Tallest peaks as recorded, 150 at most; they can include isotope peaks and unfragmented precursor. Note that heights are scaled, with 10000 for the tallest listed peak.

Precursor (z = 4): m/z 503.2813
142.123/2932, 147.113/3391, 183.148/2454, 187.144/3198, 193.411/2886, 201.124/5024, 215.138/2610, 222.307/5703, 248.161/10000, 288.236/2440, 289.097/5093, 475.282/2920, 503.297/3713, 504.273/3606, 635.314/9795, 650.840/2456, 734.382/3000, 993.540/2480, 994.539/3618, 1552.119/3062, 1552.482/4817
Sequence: LTAERPDPILAVVC[+57.0215]GAVTK
Estimated confidence: high, 90%
Not ruled out: nothing close
Calculated monoisotopic mass: 2009.0979 Da
Precursor error: -0.9 ppm
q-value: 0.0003
Protein's organism: Sordaria macrospora
Measured neutral mass: 2009.096 Da
Order taken from the database: L1-T2, A3-I9, L10-V12, G15-V17
Assigned peaks: 248.16 y2+, 635.31 y6+, 289.10 internal-C[+57.0215]GA, 201.12 y4-NH3++, 147.11 y1+, 187.14 a2+, 734.38 y7+, 475.28 y5+, 215.14 b2+, 993.54 b9+

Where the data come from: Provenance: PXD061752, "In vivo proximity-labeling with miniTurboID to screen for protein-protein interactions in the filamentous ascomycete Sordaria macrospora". Origin (species): Sordaria macrospora. Proteolysis was carried out with trypsin. The measurements were made on Q Exactive HF. Note that fragments of known charge are reported as if singly charged.